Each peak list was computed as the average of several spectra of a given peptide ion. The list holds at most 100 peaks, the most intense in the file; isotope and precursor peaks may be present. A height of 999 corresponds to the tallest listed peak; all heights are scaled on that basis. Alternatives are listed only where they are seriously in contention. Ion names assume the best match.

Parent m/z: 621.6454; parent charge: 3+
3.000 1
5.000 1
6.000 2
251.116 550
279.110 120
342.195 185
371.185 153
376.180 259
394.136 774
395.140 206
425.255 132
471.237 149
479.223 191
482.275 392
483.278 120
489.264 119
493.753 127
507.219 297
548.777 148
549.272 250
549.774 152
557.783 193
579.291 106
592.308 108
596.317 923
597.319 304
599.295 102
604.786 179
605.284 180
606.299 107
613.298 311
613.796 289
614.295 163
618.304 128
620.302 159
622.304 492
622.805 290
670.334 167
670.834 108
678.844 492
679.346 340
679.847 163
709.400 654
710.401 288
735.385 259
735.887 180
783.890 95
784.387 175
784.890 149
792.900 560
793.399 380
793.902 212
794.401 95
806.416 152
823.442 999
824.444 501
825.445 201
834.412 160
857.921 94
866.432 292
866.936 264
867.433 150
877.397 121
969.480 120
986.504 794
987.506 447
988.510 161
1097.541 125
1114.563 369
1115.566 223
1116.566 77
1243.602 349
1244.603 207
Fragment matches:
823.442 → y7
596.317 → y5
986.504 → y8
394.136 → b3
709.400 → y6
792.900 → y13²⁺
251.116 → a2
824.444 → y7 isotope
678.844 → y11²⁺
987.506 → y8 isotope
482.275 → y4
793.399 → y13²⁺ isotope
1114.563 → y9
1243.602 → y10
679.346 → y11²⁺ isotope
613.298 → y10-H2O²⁺
597.319 → y5 isotope
507.219 → b4
866.432 → y14²⁺
613.796 → y10-H2O²⁺ isotope
710.401 → y6 isotope
866.936 → y14²⁺ isotope
376.180 → internal FDL
735.385 → y12²⁺
549.272 → y9-NH3²⁺
1115.566 → y9 isotope
793.902 → y13²⁺ 2nd isotope
1244.603 → y10 isotope
395.140 → b3 isotope
825.445 → y7 2nd isotope
557.783 → y9²⁺
479.223 → a4
342.195 → internal DLI
735.887 → y12²⁺ isotope
784.387 → y13-NH3²⁺
670.334 → y11-NH3²⁺
614.295 → y10-H2O²⁺ 2nd isotope
679.847 → y11²⁺ 2nd isotope
988.510 → y8 2nd isotope
371.185 → internal IEQ
549.774 → y9-NH3²⁺ isotope
806.416 → y7-NH3
867.433 → y14²⁺ 2nd isotope
784.890 → y13-NH3²⁺ isotope
471.237 → internal DLIE
425.255 → y3
493.753 → y8²⁺
1097.541 → y9-NH3
877.397 → b7
279.110 → b2
969.480 → y8-NH3
483.278 → y4 isotope
489.264 → internal FDLI
670.834 → y11-NH3²⁺ isotope
579.291 → y5-NH3
783.890 → y13-H2O²⁺
794.401 → y13²⁺ 3rd isotope
857.921 → y14-NH3²⁺
1116.566 → y9 2nd isotope
Top hit: MFDLIEQYNLNGHIR (very high)
Modifications: none
Elemental formula: C83H127N23O24S
Calculated mass: 1861.9145 Da
Share of listed intensity explained: 89%
Cleavages seen: 12 of 14
From protein: Sucrose synthase 2 (SUS1, P49036)
Taxon: Zea mays

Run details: Sample: Zea mays. Fragmentation was done with CID.